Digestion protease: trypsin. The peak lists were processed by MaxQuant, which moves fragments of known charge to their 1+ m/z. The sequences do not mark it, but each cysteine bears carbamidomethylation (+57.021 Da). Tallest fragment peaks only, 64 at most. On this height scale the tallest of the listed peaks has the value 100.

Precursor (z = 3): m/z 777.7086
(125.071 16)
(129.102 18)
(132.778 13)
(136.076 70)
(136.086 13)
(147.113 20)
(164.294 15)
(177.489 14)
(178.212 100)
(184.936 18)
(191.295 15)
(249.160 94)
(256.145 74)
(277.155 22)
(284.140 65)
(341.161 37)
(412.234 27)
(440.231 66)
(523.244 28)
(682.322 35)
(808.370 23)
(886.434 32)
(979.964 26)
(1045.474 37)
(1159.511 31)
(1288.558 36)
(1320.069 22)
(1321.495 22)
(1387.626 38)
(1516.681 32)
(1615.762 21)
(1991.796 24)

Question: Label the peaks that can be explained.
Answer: 147.113 -> y1; 682.322 -> y5; 1045.474 -> y8; 523.244 -> y8^2+; 1159.511 -> y9; 1288.558 -> y10; 1387.626 -> y11; 1516.681 -> y12; 1615.762 -> y13; 808.370 -> y13^2+; 886.434 -> y15^2+; 277.155 -> b2; 129.102 -> y1-18; 249.160 -> a2; 256.145 -> internal-PW-28; 284.140 -> internal-PW; 341.161 -> internal-PWG; 440.231 -> internal-PWGV; 136.076 -> Imm-Y

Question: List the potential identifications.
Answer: LYPWGVVEVENPEHCDFIK (prob. 99%)